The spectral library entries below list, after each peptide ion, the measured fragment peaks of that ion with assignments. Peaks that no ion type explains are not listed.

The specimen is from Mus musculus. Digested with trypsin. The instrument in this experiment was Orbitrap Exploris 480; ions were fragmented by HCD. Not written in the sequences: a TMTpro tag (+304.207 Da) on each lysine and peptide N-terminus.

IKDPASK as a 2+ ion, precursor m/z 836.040
305.22	35% (cleaved tag);
390.31	9% (a(1));
418.30	22% (b(1));
451.32	47% (y(1));
538.36	12% (y(2));
706.45	93% (y(4));
821.47	14% (y(5));
850.61	21% (b(2));
965.63	100% (b(3));
1133.72	7% (b(5));
1253.78	10% (y(6))
Probability correct: 90%